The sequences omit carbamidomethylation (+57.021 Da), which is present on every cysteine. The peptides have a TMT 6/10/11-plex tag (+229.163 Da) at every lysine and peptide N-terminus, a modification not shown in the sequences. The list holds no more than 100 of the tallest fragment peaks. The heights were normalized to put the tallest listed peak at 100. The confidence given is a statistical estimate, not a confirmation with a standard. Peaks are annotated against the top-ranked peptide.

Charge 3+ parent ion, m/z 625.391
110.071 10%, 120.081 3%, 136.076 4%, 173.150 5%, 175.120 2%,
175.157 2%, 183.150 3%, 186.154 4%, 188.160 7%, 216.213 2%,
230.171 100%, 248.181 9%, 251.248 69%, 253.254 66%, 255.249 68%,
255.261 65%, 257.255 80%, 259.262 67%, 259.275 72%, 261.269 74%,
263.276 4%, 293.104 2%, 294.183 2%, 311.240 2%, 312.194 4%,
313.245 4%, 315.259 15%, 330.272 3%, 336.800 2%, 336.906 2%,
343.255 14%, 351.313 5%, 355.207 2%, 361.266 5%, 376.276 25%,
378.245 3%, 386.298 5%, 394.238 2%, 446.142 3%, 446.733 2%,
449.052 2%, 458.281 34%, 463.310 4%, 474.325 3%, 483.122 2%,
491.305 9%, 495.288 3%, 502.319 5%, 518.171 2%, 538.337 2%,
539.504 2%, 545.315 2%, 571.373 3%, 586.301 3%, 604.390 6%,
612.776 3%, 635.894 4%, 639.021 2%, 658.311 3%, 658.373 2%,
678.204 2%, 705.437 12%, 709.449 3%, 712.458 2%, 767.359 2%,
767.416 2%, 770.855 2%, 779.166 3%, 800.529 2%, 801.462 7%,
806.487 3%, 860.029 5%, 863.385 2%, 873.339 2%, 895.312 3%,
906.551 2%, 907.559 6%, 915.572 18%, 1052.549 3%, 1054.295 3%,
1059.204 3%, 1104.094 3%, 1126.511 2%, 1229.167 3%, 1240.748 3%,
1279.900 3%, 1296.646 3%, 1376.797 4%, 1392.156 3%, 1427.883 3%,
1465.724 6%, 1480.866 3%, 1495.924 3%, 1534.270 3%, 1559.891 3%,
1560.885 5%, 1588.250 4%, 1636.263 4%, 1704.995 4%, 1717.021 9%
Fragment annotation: 230.17 -> cleaved tag | 294.18 -> y3-NH3++ | 315.26 -> a1 | 343.26 -> b1 | 376.28 -> y1 | 458.28 -> b2 | 491.31 -> y2 | 545.32 -> b3 | 604.39 -> y3 | 635.89 -> b8++ | 705.44 -> y4 | 915.57 -> y6 | 1480.87 -> b10-H2O
Interpretation: LN[+0.9840]SGKPITIDK
How sure: 90%
Calculated monoisotopic mass: 1873.1493 Da; Bonds covered: 8 of 10; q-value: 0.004; Observed mass: 1873.151 Da; Order not fixed by the main ion series: G4-K5, P6-I7

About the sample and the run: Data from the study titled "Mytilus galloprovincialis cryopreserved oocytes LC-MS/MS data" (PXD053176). The sample material stems from Mytilus galloprovincialis. Sample details: material: oocytes; multiplexed conditions: seawater control, DMSO 1.5 M, ethylene glycol 1.5 M, each cryoprotectant with flash freezing or monitored slow freezing; fraction: 6. The digesting enzyme was trypsin. Spectra from LTQ Orbitrap Elite.